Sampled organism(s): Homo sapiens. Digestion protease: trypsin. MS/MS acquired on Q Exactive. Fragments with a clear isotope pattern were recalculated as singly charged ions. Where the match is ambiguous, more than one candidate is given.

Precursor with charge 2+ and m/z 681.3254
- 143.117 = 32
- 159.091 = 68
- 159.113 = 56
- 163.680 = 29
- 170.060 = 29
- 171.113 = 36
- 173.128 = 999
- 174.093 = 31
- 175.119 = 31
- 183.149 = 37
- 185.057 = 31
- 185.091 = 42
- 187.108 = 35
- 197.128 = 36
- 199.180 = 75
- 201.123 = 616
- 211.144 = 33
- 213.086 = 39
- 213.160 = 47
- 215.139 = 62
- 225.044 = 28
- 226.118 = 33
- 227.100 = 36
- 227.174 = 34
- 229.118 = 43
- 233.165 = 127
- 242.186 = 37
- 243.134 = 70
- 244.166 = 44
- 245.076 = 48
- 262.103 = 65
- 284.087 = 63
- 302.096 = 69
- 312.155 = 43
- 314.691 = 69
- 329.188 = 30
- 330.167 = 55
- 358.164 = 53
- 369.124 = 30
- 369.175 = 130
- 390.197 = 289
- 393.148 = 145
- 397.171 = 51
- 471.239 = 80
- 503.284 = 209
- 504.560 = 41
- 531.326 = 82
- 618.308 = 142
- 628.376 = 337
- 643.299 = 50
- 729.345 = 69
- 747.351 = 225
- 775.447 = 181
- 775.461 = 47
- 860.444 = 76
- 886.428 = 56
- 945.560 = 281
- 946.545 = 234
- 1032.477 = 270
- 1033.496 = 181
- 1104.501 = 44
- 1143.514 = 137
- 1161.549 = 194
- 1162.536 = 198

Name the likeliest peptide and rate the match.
{"SLEGDLEDLKDQ": 0.99}

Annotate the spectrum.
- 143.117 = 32 n/a
- 159.091 = 68 n/a
- 159.113 = 56 n/a
- 163.680 = 29 n/a
- 170.060 = 29 n/a
- 171.113 = 36 n/a
- 173.128 = 999 a(2)
- 174.093 = 31 n/a
- 175.119 = 31 n/a
- 183.149 = 37 n/a
- 185.057 = 31 n/a
- 185.091 = 42 n/a
- 187.108 = 35 n/a
- 197.128 = 36 n/a
- 199.180 = 75 n/a
- 201.123 = 616 b(2)
- 211.144 = 33 n/a
- 213.086 = 39 n/a
- 213.160 = 47 n/a
- 215.139 = 62 int LE-CO
- 225.044 = 28 n/a
- 226.118 = 33 n/a
- 227.100 = 36 n/a
- 227.174 = 34 n/a
- 229.118 = 43 int DL
- 233.165 = 127 n/a
- 242.186 = 37 int LK
- 243.134 = 70 int LE
- 244.166 = 44 n/a
- 245.076 = 48 y(2)-NH3
- 262.103 = 65 y(2)
- 284.087 = 63 int EGD-H2O
- 302.096 = 69 int EGD
- 312.155 = 43 b(3)-H2O
- 314.691 = 69 n/a
- 329.188 = 30 n/a
- 330.167 = 55 b(3)
- 358.164 = 53 n/a
- 369.124 = 30 n/a
- 369.175 = 130 b(4)-H2O
- 390.197 = 289 y(3)
- 393.148 = 145 n/a
- 397.171 = 51 n/a
- 471.239 = 80 n/a
- 503.284 = 209 y(4)
- 504.560 = 41 n/a
- 531.326 = 82 n/a
- 618.308 = 142 y(5)
- 628.376 = 337 n/a
- 643.299 = 50 n/a
- 729.345 = 69 y(6)-H2O
- 747.351 = 225 y(6)
- 775.447 = 181 n/a
- 775.461 = 47 n/a
- 860.444 = 76 y(7)
- 886.428 = 56 n/a
- 945.560 = 281 n/a
- 946.545 = 234 n/a
- 1032.477 = 270 y(9)
- 1033.496 = 181 n/a
- 1104.501 = 44 n/a
- 1143.514 = 137 y(10)-H2O
- 1161.549 = 194 y(10)
- 1162.536 = 198 n/a

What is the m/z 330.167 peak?
m/z 330.167 corresponds to b(3), i.e. the first 3 residues (SLE), charge 1+.

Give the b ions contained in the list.
b2 and b3.

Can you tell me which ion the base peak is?
Ion a(2) is the peak at m/z 173.128: the first 2 residues (SL), charge 1+, minus CO.

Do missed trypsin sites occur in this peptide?
1 (after K10).